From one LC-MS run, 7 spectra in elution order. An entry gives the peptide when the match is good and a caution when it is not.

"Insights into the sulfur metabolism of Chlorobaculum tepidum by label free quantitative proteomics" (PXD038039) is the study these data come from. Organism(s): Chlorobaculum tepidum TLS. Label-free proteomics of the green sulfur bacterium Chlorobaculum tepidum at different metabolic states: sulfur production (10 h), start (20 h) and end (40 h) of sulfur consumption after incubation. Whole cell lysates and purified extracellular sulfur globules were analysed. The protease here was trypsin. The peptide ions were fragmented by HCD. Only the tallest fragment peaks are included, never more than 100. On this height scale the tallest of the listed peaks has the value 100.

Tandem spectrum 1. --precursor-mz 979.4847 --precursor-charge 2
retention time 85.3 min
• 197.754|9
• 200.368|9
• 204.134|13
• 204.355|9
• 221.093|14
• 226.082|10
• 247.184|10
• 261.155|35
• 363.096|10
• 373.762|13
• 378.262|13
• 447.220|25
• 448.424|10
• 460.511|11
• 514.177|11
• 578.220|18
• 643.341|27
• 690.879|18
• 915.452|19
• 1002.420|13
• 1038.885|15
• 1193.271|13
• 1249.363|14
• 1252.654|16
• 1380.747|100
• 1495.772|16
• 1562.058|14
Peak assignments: y2 +GK 204.134, y3 +G 261.155, y5 +GE 447.220, y7 +PV 643.341, y13 1380.747, y13 2+ 690.879, y14 +D 1495.772, b2 +YG 221.093, b5 +NQD 578.220
Interpretation: YGNQDPEIERIPVGEGGK
ID confidence: 90%
Calculated monoisotopic mass: 1956.9541 Da; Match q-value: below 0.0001

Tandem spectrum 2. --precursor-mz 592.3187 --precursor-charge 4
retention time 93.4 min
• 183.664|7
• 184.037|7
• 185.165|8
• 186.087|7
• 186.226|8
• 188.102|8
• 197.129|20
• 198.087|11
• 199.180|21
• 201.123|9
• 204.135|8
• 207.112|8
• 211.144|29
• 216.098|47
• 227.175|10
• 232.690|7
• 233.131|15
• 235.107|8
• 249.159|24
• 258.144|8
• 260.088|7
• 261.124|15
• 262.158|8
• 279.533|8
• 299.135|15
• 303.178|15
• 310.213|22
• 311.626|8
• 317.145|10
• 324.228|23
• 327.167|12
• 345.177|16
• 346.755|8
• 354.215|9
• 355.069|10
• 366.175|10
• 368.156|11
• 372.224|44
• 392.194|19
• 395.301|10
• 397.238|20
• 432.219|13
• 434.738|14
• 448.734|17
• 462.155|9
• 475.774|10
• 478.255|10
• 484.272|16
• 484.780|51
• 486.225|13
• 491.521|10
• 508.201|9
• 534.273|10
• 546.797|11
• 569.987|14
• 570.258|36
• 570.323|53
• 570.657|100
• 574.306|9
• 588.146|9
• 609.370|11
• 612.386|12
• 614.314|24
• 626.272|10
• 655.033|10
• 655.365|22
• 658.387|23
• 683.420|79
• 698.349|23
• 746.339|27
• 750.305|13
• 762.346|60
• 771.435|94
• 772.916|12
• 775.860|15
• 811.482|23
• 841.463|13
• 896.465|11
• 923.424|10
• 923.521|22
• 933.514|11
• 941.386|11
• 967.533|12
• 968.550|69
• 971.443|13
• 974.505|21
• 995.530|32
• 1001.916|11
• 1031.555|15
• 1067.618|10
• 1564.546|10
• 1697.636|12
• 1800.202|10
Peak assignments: y2 +GK 204.135, y4 +PA 372.224, y7 +GTK 658.387, y10 +PVN 968.550, y10 2+ 484.780, y11 +V 1067.618, y19 2+ 933.514, y20 3+ +P 655.033, b2 +TN 216.098, b3 +T 317.145, y4-H2O 354.215, y10-H2O 2+ 475.774, b2-H2O 198.087, b3-H2O 299.135, a2 188.102, y20 3+ 13C 655.365
Interpretation: TNTSPGLYGTHGLVPVNGTKPAGK
ID confidence: 90%
Calculated monoisotopic mass: 2365.2390 Da; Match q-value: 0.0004

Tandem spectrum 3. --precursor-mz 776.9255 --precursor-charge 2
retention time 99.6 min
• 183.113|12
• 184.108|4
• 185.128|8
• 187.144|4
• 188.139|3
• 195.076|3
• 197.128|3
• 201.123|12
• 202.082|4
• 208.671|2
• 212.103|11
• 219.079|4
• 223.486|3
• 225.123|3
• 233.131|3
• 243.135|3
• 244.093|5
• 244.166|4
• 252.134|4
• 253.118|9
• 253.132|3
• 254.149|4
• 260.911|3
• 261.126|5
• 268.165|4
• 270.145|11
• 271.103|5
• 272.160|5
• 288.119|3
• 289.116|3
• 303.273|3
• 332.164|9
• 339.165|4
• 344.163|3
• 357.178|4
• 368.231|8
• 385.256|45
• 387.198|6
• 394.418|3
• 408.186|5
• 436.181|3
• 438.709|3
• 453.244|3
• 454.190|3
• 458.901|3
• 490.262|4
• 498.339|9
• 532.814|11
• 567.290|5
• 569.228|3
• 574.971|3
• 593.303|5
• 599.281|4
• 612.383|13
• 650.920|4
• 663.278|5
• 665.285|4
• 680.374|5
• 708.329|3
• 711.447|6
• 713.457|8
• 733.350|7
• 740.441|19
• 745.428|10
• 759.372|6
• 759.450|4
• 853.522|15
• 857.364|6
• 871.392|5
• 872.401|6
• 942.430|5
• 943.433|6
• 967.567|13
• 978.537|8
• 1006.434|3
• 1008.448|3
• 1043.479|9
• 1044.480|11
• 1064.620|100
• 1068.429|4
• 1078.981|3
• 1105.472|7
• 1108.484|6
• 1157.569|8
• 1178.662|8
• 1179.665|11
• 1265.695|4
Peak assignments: y3 +PIR 385.256, y4 +I 498.339, y5 +N 612.383, y6 +Q 740.441, y7 +L 853.522, y8 +N 967.567, y9 +P 1064.620, y9 2+ 532.814, y10 +N 1178.662, y11 +S 1265.695, b2 +LS 201.123, y3-NH3 368.231, b2-H2O 183.113, b3-H2O 270.145, b4-H2O 357.178, internal-NP-CO 184.108, internal-SN 202.082, internal-NP 212.103, internal-SSN-H2O 271.103, internal-SSN 289.116, internal-PNLQ 453.244, internal-PNLQN 567.290, internal-PNLQNI 680.374, y10 13C 1179.665
Interpretation: LSSSNPNLQNIPIR
ID confidence: 99%
Calculated monoisotopic mass: 1551.8369 Da; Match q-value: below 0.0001

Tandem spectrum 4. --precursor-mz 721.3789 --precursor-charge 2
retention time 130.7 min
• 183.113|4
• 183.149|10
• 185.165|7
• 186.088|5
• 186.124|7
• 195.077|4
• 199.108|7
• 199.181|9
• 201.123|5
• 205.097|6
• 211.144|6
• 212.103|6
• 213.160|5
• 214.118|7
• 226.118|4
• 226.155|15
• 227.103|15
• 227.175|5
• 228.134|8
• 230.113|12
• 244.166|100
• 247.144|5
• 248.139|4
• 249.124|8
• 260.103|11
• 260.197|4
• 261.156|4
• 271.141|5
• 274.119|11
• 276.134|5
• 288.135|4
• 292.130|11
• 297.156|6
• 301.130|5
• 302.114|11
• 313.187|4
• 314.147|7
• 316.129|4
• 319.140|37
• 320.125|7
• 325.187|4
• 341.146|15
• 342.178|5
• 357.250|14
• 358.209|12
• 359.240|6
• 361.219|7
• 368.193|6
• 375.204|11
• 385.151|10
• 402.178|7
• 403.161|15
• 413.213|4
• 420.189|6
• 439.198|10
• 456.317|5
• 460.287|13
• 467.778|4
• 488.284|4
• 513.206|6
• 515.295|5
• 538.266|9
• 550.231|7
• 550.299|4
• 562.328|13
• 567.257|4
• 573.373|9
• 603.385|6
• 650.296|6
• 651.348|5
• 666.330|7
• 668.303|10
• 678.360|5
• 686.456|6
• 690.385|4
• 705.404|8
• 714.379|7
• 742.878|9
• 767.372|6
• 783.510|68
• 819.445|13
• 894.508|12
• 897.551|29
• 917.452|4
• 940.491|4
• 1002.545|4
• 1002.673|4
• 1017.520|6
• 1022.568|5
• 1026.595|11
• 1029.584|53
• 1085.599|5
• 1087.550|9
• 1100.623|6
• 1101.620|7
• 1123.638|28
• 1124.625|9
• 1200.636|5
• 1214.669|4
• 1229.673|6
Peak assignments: y2 +PK 244.166, y3 +I 357.250, y4 +V 456.317, y5 +F 603.385, y7 +YQ 894.508, y8 +Q 1022.568, b3 +NGF 319.140, b4 +T 420.189, y2-H2O 226.155, b3-H2O 301.130, b3-NH3 302.114, b4-H2O 402.178, b4-NH3 403.161, internal-QFV 375.204, internal-YQF 439.198, internal-YQFV 538.266, internal-QYQF 567.257
Interpretation: NGFTQYQFVIPK
ID confidence: 99%
Calculated monoisotopic mass: 1440.7402 Da; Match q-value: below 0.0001
Likely interfering peptide: NVVLSVDEVEALR/2 at m/z 721.89, with b2 214.118, b3 313.187, y3 359.240, y4 488.284, y9 1017.520, y11 1229.673

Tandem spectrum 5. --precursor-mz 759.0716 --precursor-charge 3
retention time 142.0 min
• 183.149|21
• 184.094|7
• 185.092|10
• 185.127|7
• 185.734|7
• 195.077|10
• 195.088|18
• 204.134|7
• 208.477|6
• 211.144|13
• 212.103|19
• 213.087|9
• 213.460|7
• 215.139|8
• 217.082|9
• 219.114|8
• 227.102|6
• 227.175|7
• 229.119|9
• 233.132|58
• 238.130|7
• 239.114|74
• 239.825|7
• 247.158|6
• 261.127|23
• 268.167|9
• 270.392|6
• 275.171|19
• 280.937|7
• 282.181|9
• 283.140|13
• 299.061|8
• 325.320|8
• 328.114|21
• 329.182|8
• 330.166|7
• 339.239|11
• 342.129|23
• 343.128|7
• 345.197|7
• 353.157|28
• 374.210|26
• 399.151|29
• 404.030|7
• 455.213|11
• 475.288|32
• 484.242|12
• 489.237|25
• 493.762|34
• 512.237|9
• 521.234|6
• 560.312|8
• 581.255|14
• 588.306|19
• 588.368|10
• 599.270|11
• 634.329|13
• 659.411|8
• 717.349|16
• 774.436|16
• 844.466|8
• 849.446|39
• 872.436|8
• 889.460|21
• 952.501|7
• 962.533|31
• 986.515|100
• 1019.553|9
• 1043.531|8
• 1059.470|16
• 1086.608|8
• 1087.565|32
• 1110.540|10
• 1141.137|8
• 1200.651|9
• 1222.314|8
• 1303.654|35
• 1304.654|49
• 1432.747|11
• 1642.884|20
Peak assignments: y7 849.446, y8 +I 962.533, y11 +PED 1303.654, b2 +TH 239.114, b3 +N 353.157, b5 2+ +PA 261.127, b6 +L 634.329, b8 +PI 844.466, internal-PAL 282.181, internal-NPA 283.140, internal-PIK 339.239, internal-PED 342.129, internal-PEDI 455.213, internal-PSVIY 560.312, y11 13C 1304.654
Interpretation: THNPALPIKPEDIPSVIYDR
ID confidence: 90%
Calculated monoisotopic mass: 2274.2008 Da; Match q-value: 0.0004

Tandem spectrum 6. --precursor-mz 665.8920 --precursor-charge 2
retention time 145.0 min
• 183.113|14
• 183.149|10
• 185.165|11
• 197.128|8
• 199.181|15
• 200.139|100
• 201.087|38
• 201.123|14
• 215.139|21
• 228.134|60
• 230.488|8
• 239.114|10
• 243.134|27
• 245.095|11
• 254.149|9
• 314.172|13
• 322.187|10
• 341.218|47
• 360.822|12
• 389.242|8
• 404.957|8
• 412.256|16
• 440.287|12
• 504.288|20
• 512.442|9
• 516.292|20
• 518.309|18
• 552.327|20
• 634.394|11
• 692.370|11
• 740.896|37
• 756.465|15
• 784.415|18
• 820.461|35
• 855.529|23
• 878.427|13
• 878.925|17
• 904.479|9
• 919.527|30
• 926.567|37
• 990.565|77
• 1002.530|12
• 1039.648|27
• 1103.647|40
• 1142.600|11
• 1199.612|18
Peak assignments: y5 634.394, y7 +AD 820.461, y8 +V 919.527, y9 +A 990.565, y10 +L 1103.647, y10 2+ 552.327, b2 +NL 228.134, b3 +L 341.218, b4 +A 412.256, y7-CH4SO 756.465, y8-CH4SO 855.529, y9-CH4SO 926.567, y10-CH4SO 1039.648, a2 200.139
Interpretation: NLLAVADM(+15.99)LVKK
ID confidence: 90%
Calculated monoisotopic mass: 1329.7690 Da; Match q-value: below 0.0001

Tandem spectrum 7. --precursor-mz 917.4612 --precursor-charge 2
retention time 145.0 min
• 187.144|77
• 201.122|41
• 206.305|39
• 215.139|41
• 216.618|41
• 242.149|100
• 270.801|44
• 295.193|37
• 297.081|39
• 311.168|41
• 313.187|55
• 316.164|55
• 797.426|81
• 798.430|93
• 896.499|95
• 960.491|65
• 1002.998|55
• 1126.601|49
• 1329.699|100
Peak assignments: y10 960.491, b3 +GLA 242.149, b4 +A 313.187, y9-CH4SO 797.426, y10-CH4SO 896.499
Interpretation: GLAAEGFDIVTGGGPGLM(+15.99)R
ID confidence: 60%